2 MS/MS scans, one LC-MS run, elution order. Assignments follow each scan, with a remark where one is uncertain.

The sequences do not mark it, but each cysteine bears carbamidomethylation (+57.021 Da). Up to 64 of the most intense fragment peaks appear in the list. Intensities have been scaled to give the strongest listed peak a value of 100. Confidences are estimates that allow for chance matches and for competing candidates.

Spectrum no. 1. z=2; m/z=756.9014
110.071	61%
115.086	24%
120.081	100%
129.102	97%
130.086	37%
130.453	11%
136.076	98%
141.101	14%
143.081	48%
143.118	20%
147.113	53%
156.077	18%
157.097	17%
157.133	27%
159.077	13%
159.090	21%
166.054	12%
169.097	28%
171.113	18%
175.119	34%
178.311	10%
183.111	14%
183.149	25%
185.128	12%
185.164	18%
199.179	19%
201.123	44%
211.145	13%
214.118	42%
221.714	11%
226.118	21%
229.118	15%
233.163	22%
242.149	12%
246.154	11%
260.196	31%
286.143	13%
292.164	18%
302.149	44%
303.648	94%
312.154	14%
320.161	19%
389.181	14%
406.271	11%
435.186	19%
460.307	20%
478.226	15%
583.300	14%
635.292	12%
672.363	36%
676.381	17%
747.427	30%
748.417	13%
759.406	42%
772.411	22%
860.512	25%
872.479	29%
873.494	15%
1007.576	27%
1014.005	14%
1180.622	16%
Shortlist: no peptide assigned

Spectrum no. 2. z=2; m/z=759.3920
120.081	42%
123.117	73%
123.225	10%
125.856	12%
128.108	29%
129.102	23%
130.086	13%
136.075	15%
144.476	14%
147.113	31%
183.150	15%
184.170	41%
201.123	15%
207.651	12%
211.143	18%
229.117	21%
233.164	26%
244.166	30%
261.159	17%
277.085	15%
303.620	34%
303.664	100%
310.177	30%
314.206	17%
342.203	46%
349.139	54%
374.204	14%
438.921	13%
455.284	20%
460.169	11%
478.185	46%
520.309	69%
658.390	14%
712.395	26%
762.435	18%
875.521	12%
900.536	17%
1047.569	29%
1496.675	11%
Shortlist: not identified

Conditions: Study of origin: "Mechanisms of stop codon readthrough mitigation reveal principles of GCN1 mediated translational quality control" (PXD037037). Species in the dataset: Caenorhabditis elegans and Homo sapiens. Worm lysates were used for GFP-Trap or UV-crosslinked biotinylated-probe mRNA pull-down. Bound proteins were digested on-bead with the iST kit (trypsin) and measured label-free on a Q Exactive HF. The peptides come from proteins digested with trypsin. Instrument = Q Exactive HF; fragmentation = HCD.